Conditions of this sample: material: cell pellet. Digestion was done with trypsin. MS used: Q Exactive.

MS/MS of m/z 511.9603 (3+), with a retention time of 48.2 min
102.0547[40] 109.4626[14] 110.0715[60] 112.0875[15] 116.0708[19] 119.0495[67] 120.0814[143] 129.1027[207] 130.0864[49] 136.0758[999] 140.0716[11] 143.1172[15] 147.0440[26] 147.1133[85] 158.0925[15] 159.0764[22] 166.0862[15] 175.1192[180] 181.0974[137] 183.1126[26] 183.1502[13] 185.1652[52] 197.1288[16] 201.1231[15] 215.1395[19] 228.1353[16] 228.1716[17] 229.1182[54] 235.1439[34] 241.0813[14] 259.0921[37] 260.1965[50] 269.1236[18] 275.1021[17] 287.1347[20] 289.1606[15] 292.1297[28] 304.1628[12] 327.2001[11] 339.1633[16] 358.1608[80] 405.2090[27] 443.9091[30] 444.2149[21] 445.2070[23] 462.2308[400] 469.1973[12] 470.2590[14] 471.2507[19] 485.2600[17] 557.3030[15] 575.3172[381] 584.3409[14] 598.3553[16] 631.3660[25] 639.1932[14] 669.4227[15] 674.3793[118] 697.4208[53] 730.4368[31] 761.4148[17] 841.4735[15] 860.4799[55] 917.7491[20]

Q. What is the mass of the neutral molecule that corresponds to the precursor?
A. Mass (neutral) 1532.859 Da, computed as (m/z − 1.00728) × 3.

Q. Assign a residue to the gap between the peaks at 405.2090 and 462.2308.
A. gap=57.0218; residue=glycine (G); residue mass=57.0215

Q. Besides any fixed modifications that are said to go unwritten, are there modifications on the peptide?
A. No modification to report.

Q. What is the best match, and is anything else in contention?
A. VKELGGLYVIGTER
Probability: 99%

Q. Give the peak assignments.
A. 175.1192 is y1, 304.1628 is y2, 405.2090 is y3, 462.2308 is y4, 575.3172 is y5, 674.3793 is y6, 228.1716 is b2, 584.3409 is b6, 697.4208 is b7, 860.4799 is b8, 158.0925 is y1-NH3, 287.1347 is y2-NH3, 444.2149 is y4-H2O, 445.2070 is y4-NH3, 557.3030 is y5-H2O, 159.0764 is internal-GT, 228.1353 is internal-LGG, 102.0547 is imm. E, 112.0875 is imm. R-NH3, 136.0758 is imm. Y